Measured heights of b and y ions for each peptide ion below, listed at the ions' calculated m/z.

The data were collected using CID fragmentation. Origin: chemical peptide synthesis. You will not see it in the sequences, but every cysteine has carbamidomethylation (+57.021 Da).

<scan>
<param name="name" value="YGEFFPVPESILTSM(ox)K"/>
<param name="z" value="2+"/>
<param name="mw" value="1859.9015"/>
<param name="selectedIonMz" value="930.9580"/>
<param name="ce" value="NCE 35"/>
<moz>350.135 381.180 482.228 497.203 595.312 609.326 644.271 682.860 741.324 756.394 795.428 840.393 1021.523 1066.488 1120.592 1153.520 1217.645 1266.604 1364.713 1379.688 1511.781</moz>
<intensity>4 1 3 5 3 2 17 7 2 2 3 20 50 1 3 8 100 2 12 2 1</intensity>
<annotation>"b3" "y3" "y4" "b4" "y5" "y11(2+)" "b5" "y12(2+)" "b6" "y13(2+)" "y7" "b7" "y9" "b9" "y10" "b10" "y11" "b11" "y12" "b12" "y13"</annotation>
</scan>

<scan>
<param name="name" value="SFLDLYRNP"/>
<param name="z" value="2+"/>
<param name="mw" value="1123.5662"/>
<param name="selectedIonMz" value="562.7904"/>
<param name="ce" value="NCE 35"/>
<moz>230.114 235.108 331.685 348.192 386.215 445.740 448.237 463.219 505.259 519.274 549.278 576.303 662.362 739.366 777.389 890.473 895.467 1009.510</moz>
<intensity>14 23 2 16 40 32 6 24 51 18 100 34 23 26 50 34 49 75</intensity>
<annotation>"y2" "b2" "y5(2+)" "b3" "y3" "y7(2+)" "b7(2+)" "b4" "b8(2+)" "y8(2+)" "y4" "b5" "y5" "b6" "y6" "y7" "b7" "b8"</annotation>
</scan>

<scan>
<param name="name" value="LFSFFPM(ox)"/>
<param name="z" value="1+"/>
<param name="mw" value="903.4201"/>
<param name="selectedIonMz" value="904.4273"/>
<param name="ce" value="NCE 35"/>
<moz>261.160 263.106 348.192 410.174 495.260 557.243 642.329 644.275 739.381 791.343</moz>
<intensity>1 100 2 57 22 16 76 17 15 2</intensity>
<annotation>"b2" "y2" "b3" "y3" "b4" "y4" "b5" "y5" "b6" "y6"</annotation>
</scan>

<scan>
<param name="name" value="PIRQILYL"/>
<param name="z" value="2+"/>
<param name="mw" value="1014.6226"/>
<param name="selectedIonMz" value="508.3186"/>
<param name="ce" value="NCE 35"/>
<moz>211.144 295.165 304.698 361.240 367.245 408.249 442.771 495.304 608.388 649.392 721.472 805.493 884.535</moz>
<intensity>1 50 5 24 6 4 92 4 24 1 100 6 17</intensity>
<annotation>"b2" "y2" "b5(2+)" "b6(2+)" "b3" "y3" "b7(2+)" "b4" "b5" "y5" "b6" "y6" "b7"</annotation>
</scan>

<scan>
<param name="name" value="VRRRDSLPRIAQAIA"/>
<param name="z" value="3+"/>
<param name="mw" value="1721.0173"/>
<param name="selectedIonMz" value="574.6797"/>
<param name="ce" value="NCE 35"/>
<moz>203.139 206.643 256.177 284.693 342.207 371.732 385.723 402.235 412.278 420.259 442.265 473.272 490.791 520.317 568.842 586.356 625.384 655.881 660.902 683.406 724.931 733.931 760.450 816.992 839.510 952.594 1039.626 1136.676 1154.653</moz>
<intensity>3 2 7 100 19 3 3 3 16 3 5 5 3 9 84 2 2 21 5 3 10 10 43 10 9 7 48 5 38</intensity>
<annotation>"y2" "b3(2+)" "b2" "b4(2+)" "b5(2+)" "y7(2+)" "b6(2+)" "y4" "b3" "y8(2+)" "b7(2+)" "y5" "b8(2+)" "y10(2+)" "b9(2+)" "y6" "b10(2+)" "y12(2+)" "b11(2+)" "b5" "b12(2+)" "y13(2+)" "b13(2+)" "b14(2+)" "y8" "y9" "y10" "b9" "y11"</annotation>
</scan>

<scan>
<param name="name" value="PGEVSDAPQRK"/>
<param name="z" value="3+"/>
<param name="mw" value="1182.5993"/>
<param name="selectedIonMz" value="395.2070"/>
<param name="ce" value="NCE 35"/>
<moz>155.081 264.666 284.124 300.185 303.214 357.698 383.193 431.272 450.749 470.225 515.270 519.254 528.325 543.781 585.251 599.362</moz>
<intensity>2 19 3 100 1 1 6 4 8 1 9 4 16 27 30 3</intensity>
<annotation>"b2" "y4(2+)" "b3" "y5(2+)" "y2" "y6(2+)" "b4" "y3" "y8(2+)" "b5" "y9(2+)" "b10(2+)" "y4" "y10(2+)" "b6" "y5"</annotation>
</scan>